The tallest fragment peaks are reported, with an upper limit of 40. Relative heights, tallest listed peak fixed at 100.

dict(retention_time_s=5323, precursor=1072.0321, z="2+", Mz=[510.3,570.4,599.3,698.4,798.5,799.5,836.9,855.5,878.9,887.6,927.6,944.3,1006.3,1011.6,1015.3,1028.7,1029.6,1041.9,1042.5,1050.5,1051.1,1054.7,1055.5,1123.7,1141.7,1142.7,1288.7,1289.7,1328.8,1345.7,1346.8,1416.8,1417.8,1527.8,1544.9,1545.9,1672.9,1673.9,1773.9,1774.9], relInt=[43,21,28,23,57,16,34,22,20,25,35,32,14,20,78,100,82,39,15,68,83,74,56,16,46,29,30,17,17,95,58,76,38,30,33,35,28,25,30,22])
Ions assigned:
* 510.3 = b6-H2O
* 570.4 = y5
* 599.3 = b7
* 698.4 = y6
* 798.5 = b9
* 799.5 = b9 13C
* 836.9 = y16²⁺
* 855.5 = b10
* 887.6 = y17²⁺
* 927.6 = y8
* 944.3 = y18²⁺
* 1006.3 = y20-H2O²⁺
* 1011.6 = y9-NH3
* 1015.3 = y20²⁺
* 1028.7 = y9
* 1029.6 = y9 13C
* 1123.7 = y10-H2O
* 1141.7 = y10
* 1142.7 = y10 13C
* 1288.7 = y11
* 1289.7 = y11 13C
* 1328.8 = y12-NH3
* 1345.7 = y12
* 1346.8 = y12 13C
* 1416.8 = y13
* 1417.8 = y13 13C
* 1527.8 = y14-NH3
* 1544.9 = y14
* 1672.9 = y16
* 1673.9 = y16 13C
* 1773.9 = y17
* 1774.9 = y17 13C
Ranked matches:
#1 [+43.0058]-AAALTGAQAGFLTNDQHTNAK: 85%
Molecular formula: C90H143N29O32
Theoretical neutral mass: 2142.0454 Da
Bond coverage: 13 of 20
Organism: Bacillus subtilis
Neutral mass: 2142.050 Da

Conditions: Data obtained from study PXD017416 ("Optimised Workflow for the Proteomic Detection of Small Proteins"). Taxonomy: Bacillus subtilis subsp. subtilis str. 168. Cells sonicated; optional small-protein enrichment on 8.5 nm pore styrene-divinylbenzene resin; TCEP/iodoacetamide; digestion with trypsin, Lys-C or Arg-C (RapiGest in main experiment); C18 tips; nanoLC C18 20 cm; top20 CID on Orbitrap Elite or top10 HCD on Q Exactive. Sample conditions: strain: 168 trp+; material: cells; extract: Lys-C digest; method: LTQ Orbitrap Elite, CID. Enzyme used for proteolysis: trypsin. Fragmented by CID. Fragment masses are of low resolution, good to about 0.5 m/z.